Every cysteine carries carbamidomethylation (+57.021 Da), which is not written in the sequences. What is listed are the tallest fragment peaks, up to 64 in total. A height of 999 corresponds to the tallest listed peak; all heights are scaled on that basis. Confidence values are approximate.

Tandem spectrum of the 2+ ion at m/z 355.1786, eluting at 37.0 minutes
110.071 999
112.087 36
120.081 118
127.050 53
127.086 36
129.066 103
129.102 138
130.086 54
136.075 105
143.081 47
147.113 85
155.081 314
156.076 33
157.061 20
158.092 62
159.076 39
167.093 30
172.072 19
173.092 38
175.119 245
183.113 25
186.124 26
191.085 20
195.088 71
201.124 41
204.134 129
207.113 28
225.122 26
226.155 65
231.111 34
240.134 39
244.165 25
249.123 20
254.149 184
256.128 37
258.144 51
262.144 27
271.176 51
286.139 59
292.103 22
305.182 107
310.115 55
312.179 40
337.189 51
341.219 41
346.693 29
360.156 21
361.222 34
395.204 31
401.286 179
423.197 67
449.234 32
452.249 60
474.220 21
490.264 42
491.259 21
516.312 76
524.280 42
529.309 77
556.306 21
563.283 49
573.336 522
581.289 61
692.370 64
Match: GAEFTGK
How sure: very likely
Modified residues: none
Chemical formula: C31H48N8O11
Calculated mass: 708.3443 Da
Matched intensity: 18%
Bonds covered: 5 of 6
Protein match: Spartin (Spart, Q8R1X6)
Position in protein: 445-451
Observed mass: 708.343 Da
Stretches of unproven order: G1-A2
Marked peaks:
y1	147.113
y2	204.134
y3	305.182
y4	452.249
y5	581.289
b2	129.066
y1-H2O	129.102
y1-NH3	130.086
y2-H2O	186.124
y5-H2O	563.283
imm F	120.081

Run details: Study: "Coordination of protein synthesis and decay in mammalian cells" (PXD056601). The sample originates from Mus musculus. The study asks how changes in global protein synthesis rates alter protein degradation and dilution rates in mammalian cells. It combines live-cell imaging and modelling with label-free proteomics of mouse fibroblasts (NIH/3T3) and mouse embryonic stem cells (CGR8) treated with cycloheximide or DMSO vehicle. Proteolysis was carried out with trypsin. Data were collected with HCD fragmentation on Orbitrap Exploris 480.